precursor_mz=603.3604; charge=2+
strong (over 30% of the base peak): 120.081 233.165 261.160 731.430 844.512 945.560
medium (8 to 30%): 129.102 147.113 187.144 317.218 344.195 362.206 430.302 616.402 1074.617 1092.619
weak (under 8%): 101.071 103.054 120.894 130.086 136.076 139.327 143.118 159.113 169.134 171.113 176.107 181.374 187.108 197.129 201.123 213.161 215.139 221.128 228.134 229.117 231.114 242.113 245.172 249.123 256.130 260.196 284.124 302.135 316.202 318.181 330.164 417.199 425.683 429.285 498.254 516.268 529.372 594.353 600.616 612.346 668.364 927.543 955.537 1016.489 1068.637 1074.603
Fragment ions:
- 120.081: imm(F)
- 129.102: y1-H2O+
- 130.086: y1-NH3+
- 143.118: internal-IG-CO
- 147.113: y1+
- 159.113: internal-SV-CO
- 171.113: internal-IG
- 187.108: internal-SV
- 187.144: internal-TL-CO
- 197.129: internal-TL-H2O
- 201.123: internal-LD-CO
- 213.161: internal-VI
- 215.139: internal-TL
- 221.128: internal-FT-CO
- 229.117: internal-LD
- 231.114: internal-FT-H2O
- 233.165: a2+
- 249.123: internal-FT
- 260.196: y2+
- 261.160: b2+
- 284.124: internal-DSV-H2O
- 302.135: internal-DSV
- 317.218: y3+
- 330.164: internal-TLD
- 344.195: b3-H2O+
- 362.206: b3+
- 417.199: internal-TLDS
- 430.302: y4+
- 529.372: y5+
- 594.353: precursor-H2O++
- 616.402: y6+
- 731.430: y7+
- 844.512: y8+
- 927.543: y9-H2O+
- 945.560: y9+
- 1074.617: y10-H2O+
Putative peptide: LFTLDSVIGLK (near certain)
Molecular formula: C57H96N12O16 | Monoisotopic mass: 1204.7067 Da | Share of listed intensity explained: 90% | Bond coverage: 9 of 10 | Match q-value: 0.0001 | From protein: Coatomer subunit delta (arcn1a, Q7ZW27) | Neutral mass: 1204.706 Da

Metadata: Source species: Danio rerio. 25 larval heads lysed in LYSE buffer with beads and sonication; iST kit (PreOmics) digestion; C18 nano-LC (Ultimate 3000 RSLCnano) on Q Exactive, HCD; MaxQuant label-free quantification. Conditions of this sample: material: larval heads. Proteolytic enzyme: trypsin. MS used: Q Exactive. These are deconvoluted peaks, so an ion of higher charge, the precursor included, can appear at its 1+ m/z.